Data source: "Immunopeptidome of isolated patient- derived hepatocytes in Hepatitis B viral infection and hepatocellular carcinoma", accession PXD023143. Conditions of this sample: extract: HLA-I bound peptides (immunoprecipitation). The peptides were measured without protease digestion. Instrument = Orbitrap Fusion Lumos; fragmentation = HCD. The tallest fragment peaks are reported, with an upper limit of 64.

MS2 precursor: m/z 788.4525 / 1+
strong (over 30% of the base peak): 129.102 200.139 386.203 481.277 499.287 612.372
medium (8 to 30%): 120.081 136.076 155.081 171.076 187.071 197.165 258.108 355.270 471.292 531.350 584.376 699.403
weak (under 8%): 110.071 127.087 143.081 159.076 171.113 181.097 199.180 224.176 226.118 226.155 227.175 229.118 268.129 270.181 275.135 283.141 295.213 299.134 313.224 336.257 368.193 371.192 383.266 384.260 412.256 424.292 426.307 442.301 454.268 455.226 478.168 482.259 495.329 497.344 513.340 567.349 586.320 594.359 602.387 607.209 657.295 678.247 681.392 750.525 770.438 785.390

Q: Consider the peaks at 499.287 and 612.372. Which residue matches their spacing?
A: Spacing 113.085 -> leucine or isoleucine (L/I), residue mass 113.084.

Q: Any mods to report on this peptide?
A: No.

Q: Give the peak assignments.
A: 531.350 is y5, 602.387 is y6 +A, 187.071 is b2 +DA, 258.108 is b3 +A, 386.203 is b4 +K, 499.287 is b5 +L, 612.372 is b6 +L, 699.403 is b7 +S, 513.340 is y5-18, 584.376 is y6-18, 368.193 is b4-18, 481.277 is b5-18, 482.259 is b5-17, 594.359 is b6-18, 681.392 is b7-18, 159.076 is a2, 471.292 is a5, 770.438 is prec-18, 143.081 is int(AA), 199.180 is int(LL-28), 200.139 is int(AK), 227.175 is int(LL), 313.224 is int(AKL), 355.270 is int(KLL), 384.260 is int(AAKL), 426.307 is int(AKLL), 442.301 is int(KLLS)

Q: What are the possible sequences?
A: DAAKLLSA 0.99

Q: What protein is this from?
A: Protein diaphanous homolog 1 (DIAPH1, O60610), residues 258 to 265.